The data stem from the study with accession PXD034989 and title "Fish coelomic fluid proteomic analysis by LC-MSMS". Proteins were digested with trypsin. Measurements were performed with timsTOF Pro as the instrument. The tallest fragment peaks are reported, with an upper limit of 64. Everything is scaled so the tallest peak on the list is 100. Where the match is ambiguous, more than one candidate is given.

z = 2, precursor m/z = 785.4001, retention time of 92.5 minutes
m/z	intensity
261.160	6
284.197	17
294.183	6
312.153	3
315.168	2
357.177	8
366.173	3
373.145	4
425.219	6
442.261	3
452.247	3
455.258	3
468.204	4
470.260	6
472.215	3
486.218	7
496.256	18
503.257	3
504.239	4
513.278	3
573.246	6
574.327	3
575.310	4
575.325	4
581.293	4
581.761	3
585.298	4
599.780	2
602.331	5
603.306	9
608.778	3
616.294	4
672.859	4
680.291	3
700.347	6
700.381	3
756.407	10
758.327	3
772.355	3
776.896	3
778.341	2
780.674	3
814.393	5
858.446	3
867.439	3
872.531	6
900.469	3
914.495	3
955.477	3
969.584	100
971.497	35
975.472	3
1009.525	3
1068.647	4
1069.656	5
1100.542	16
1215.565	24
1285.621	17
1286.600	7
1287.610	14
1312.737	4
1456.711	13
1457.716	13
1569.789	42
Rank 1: IGLADESQLFAMFK
Estimated probability: 99%
Not ruled out: none in contention
Modifications: none; Monoisotopic mass: 1568.7909 Da; Precursor mass error: -3.3 ppm; Cleavages seen: 10 of 13; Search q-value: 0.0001; Precursor neutral mass: 1568.786 Da; Order taken from the database: S7-Q8, L9-F10, F13-K14
Explained peaks: y2 at 294.183; y3 at 425.219; y4 at 496.256; y6 at 756.407; y8 at 971.497; y9 at 1100.542; y10 at 1215.565; y11 at 1286.600; y12++ at 700.347; y13 at 1456.711; b3 at 284.197; b5 at 470.260; b8 at 814.393; y7-NH3 at 867.439; y10-NH3++ at 599.780; b5-H2O at 452.247; b6-H2O at 581.293; a5 at 442.261; prec at 1569.789; internal GLAD at 357.177; y13 iso1 at 1457.716